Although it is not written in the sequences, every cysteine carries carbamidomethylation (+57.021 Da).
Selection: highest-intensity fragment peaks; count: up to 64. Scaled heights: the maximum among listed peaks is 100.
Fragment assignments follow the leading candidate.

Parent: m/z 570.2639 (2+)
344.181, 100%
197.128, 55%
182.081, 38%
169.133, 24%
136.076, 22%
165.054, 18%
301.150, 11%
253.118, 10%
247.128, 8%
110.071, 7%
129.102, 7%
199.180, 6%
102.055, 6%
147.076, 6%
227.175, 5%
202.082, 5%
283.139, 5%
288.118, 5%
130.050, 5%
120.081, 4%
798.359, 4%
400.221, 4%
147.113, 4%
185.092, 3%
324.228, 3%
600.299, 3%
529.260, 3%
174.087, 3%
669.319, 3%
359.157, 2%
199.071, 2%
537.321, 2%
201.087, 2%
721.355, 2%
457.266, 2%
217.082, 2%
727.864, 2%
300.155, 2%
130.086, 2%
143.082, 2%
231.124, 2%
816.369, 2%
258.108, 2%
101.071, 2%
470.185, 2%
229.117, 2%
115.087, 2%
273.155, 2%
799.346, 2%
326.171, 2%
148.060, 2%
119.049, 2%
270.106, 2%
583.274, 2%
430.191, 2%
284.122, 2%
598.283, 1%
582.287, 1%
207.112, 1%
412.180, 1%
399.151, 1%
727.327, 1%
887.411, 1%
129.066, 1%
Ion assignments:
  182.081 y1 +Y
  253.118 y2 +A
  202.082 b2 +NS
  301.150 b3 +V
  400.221 b4 +V
  529.260 b5 +E
  600.299 b6 +A
  816.369 b8 +SE
  887.411 b9 +A
  283.139 b3-H2O
  284.122 b3-NH3
  582.287 b6-H2O
  583.274 b6-NH3
  669.319 b7-H2O
  798.359 b8-H2O
  799.346 b8-NH3
  174.087 a2
  273.155 a3
  270.106 int(EAS-H2O)
  288.118 int(EAS)
  300.155 int(VEA)
  359.157 int(ASEA)
  102.055 imm(E)
  136.076 imm(Y)
Call: NSVVEASEAAY [confident, 99%]
Elemental formula: C48H74N12O20
Calculated monoisotopic mass: 1138.5142 Da
Precursor mass error: -0.9 ppm
Bonds covered: 8 of 10
Source protein: 14-3-3 protein eta (YWHAH, Q04917)
Organism: Homo sapiens
Neutral mass: 1138.513 Da
Order not fixed by the main ion series: N1-S2, S7-E8

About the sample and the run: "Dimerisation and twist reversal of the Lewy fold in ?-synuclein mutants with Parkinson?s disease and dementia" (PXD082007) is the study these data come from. Sample: Homo sapiens. Digestion of the proteins employed trypsin. Ions fragmented via HCD.